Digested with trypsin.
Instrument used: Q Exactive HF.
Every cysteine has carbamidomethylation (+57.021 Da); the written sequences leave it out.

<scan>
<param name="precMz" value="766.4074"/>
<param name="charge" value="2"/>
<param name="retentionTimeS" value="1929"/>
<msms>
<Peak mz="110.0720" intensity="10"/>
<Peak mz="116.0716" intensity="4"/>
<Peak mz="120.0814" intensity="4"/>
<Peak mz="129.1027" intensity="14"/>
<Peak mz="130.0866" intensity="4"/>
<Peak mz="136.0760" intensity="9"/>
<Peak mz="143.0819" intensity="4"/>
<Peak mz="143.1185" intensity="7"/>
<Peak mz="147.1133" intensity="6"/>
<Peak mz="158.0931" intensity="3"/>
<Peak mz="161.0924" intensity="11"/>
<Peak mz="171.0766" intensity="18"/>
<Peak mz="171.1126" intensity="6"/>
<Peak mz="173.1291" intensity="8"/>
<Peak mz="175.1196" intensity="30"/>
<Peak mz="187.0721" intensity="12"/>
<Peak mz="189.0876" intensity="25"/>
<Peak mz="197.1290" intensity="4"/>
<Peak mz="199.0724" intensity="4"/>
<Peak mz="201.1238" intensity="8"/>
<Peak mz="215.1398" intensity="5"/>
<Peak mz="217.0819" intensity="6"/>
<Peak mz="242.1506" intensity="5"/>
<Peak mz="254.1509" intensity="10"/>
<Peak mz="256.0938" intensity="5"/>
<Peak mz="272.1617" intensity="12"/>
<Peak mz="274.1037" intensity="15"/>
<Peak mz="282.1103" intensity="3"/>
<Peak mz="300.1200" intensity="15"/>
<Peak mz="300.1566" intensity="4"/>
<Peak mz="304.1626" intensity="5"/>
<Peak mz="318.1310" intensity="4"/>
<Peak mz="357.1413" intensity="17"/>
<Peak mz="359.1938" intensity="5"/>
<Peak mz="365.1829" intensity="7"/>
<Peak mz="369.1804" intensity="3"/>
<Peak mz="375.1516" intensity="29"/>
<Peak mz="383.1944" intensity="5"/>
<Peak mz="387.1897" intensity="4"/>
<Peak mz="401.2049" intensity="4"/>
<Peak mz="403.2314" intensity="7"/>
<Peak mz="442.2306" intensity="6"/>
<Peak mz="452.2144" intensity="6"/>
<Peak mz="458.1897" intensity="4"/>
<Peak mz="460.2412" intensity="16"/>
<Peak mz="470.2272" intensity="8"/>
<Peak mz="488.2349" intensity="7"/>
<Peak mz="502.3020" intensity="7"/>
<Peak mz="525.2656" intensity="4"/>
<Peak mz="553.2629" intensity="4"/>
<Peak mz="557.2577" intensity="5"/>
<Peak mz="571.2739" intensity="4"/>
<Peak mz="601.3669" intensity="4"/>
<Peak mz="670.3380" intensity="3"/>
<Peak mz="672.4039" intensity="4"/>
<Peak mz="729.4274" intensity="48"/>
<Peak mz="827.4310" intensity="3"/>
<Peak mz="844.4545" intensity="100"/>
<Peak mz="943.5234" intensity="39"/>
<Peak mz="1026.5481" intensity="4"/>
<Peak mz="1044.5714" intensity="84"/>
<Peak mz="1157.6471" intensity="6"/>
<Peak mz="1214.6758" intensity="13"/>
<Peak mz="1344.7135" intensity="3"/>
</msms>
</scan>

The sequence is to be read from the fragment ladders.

The precursor is at m/z 766.4074, its charge is 2+, and its neutral mass is 1530.800 Da.

y series, C-terminal end first, starting from the mass of water plus a proton (19.018):
y1 175.1196: +156.1018 = R
y2 304.1626: +129.0430 = E
y3 403.2314: +99.0688 = V
y4 502.3020: +99.0706 = V
y5 601.3669: +99.0649 = V
y6 672.4039: +71.0370 = A
y7 729.4274: +57.0235 = G
y8 844.4545: +115.0271 = D
y9 943.5234: +99.0689 = V
y10 1044.5714: +101.0480 = T
y11 1157.6471: +113.0757 = L/I
y12 1214.6758: +57.0287 = G
Step from the final y ion to the whole peptide (MH+): 317.13 = a gap consistent with M + W

b series, N-terminal residue first, counted from a proton (1.007):
b2 189.0876: +188.0803 = a gap consistent with G + M, or S + T
b3 318.1310: +129.0434 = E
b4 375.1516: +57.0206 = G
b5 488.2349: +113.0833 = L/I

Sequence with mass gaps: [188.0803]EGLTVDGAVVVER. Read L as L or I.

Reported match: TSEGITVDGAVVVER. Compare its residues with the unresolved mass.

TS weighs 188.080, for the gap of 188.0803.
The whole peptide comes to 1530.789 Da, against 1530.800 measured.

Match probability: 99%
Explained peaks:
* 175.1196 = y1
* 304.1626 = y2
* 403.2314 = y3
* 502.3020 = y4
* 601.3669 = y5
* 672.4039 = y6
* 729.4274 = y7
* 844.4545 = y8
* 943.5234 = y9
* 1044.5714 = y10
* 1157.6471 = y11
* 1214.6758 = y12
* 189.0876 = b2
* 318.1310 = b3
* 375.1516 = b4
* 488.2349 = b5
* 158.0931 = y1-NH3
* 827.4310 = y8-NH3
* 171.0766 = b2-H2O
* 300.1200 = b3-H2O
* 357.1413 = b4-H2O
* 470.2272 = b5-H2O
* 571.2739 = b6-H2O
* 670.3380 = b7-H2O
* 161.0924 = a2
* 460.2412 = a5
* 143.1185 = int GI-CO
* 171.1126 = int GI
* 173.1291 = int TV-CO
* 187.0721 = int EG
* 197.1290 = int IT-H2O
* 199.0724 = int SE-H2O
* 201.1238 = int TV
* 215.1398 = int IT
* 217.0819 = int SE
* 254.1509 = int GIT-H2O
* 256.0938 = int SEG-H2O
* 272.1617 = int GIT
* 274.1037 = int SEG
* 300.1566 = int EGI
* 387.1897 = int SEGI
* 401.2049 = int EGIT